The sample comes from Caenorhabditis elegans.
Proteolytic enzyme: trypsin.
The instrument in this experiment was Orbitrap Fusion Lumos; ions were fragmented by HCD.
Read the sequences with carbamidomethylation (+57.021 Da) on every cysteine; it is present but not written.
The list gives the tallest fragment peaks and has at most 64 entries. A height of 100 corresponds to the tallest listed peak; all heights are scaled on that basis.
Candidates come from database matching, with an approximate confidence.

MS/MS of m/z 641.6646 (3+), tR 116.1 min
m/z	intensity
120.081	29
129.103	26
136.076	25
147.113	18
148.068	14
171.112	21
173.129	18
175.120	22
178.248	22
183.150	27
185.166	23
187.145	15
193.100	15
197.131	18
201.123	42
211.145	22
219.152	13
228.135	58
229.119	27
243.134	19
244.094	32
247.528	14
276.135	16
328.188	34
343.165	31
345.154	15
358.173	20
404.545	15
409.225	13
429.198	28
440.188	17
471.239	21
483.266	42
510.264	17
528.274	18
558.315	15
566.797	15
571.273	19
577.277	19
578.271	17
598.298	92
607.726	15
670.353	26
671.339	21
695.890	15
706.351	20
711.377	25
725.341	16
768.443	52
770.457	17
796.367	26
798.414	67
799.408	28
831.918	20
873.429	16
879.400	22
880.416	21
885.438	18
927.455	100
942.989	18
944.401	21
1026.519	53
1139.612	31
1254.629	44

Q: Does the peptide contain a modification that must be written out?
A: Yes. To be listed: deamidation on N14.

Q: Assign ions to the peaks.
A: 147.113 [y1] | 483.266 [y5] | 598.298 [y6] | 711.377 [y7] | 798.414 [y8] | 927.455 [y9] | 1026.519 [y10] | 1139.612 [y11] | 1254.629 [y12] | 228.135 [b3] | 129.103 [y1-H2O] | 201.123 [y2-NH3] | 880.416 [b18-NH3 2+] | 244.094 [N(+0.98)AG internal] | 328.188 [VDL internal]

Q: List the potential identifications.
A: GGIVNEVDLVESLN(+0.98)AGHAK
Probability correct: 99%

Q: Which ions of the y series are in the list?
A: y1, y5, y6, y7, y8, y9, y10, y11 and y12.

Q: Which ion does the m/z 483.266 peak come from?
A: The ion y5 gives the peak at m/z 483.266; it corresponds to the last 5 residues (AGHAK), charge 1+.